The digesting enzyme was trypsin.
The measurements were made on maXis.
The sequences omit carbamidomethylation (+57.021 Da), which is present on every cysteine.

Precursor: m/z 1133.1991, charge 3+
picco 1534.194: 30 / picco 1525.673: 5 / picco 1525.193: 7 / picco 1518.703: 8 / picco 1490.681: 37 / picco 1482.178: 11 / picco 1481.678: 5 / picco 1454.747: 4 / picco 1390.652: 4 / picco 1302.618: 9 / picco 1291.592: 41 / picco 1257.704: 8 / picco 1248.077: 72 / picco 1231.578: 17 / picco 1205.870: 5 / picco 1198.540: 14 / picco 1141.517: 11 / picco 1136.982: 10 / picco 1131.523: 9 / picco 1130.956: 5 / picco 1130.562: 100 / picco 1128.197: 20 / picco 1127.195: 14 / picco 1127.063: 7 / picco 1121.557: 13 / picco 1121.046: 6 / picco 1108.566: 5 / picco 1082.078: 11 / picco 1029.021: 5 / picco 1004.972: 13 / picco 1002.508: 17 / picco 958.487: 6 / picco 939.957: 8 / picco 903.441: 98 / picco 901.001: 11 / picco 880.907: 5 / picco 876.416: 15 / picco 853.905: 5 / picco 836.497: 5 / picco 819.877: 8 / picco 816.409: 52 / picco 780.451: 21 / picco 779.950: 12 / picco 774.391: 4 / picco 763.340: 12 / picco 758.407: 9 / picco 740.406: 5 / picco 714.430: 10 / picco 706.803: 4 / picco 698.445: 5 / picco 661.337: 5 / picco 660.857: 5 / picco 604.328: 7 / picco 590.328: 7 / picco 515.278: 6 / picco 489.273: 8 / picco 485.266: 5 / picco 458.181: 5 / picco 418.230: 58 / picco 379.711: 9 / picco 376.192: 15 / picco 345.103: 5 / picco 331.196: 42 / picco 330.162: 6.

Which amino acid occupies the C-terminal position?
Residue: lysine (K).

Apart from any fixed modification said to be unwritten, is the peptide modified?
No, none to report.

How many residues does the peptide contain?
31 amino acid residues.

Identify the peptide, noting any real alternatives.
- NPDDHDALYNWALILQESADNVSPDSVSPSK (prob. 95%)
- PNDDHDALYNWALILQESADNVSPDSVSPSK (prob. 5%)

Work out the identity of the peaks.
mz,ion
331.196,y(3) +PSK
418.230,y(4) +S
604.328,y(6) +SV
816.409,y(8) +PD
903.441,y(9) +S
1002.508,y(10) +V
1231.578,y(12) +DN
1302.618,y(13) +A
1518.703,y(15) +ES
1029.021,y(20)++
706.803,b(12)++
1525.673,b(13) +L
763.340,b(13)++
819.877,b(14)++ +I
876.416,b(15)++ +L
1004.972,b(17)++ +QE
1141.517,b(20)++ +SAD
1198.540,b(21)++ +N
1248.077,b(22)++ +V
1291.592,b(23)++ +S
1490.681,b(27)++
1534.194,b(28)++ +S
1481.678,b(27)-H2O++
1482.178,b(27)-NH3++
1525.193,b(28)-H2O++
1127.195,prec-H2O+++

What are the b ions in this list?
b12, b13, b14, b15, b17, b20, b21, b22, b23, b27 and b28.

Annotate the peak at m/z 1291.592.
Peak m/z 1291.592 -> b(23)++: the first 23 residues (NPDDHDALYNWALILQESADNVS), charge 2+.

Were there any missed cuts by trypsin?
None present.